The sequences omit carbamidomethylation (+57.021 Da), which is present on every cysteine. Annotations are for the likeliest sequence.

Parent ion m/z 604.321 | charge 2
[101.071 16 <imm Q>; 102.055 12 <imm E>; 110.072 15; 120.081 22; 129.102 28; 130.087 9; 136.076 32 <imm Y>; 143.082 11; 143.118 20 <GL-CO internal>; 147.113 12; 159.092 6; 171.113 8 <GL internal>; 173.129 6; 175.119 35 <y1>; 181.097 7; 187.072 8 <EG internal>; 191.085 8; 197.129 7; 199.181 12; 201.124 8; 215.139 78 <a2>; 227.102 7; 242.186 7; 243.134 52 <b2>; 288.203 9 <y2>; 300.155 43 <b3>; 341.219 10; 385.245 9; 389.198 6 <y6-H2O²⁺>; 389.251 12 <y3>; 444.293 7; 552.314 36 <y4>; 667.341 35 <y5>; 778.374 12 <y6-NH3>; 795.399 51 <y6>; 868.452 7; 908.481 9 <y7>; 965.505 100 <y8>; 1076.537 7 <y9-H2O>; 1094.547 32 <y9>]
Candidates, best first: {"IEGLQDYTIR": "99%"}
Mods: none
Chemical formula: C53H86N14O18
Intensity explained: 75%
Bonds covered: 9 of 9
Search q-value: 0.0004
Source protein: LOC72520 protein (LOC72520, Q811J2)
Location: 460-469
Protein's organism: Mus musculus
Measured neutral mass: 1206.627 Da
Order not shown by the fragments: none

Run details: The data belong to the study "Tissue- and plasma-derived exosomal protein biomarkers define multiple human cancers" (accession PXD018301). Organisms in this study: Homo sapiens and Mus musculus. Experimental condition: strain: 4T1 (breast cancer cell line); material: exosomes from cell culture supernatant; extract: sequential ultracentrifugation, tryptic digest. Digested with trypsin. Fragmentation: HCD.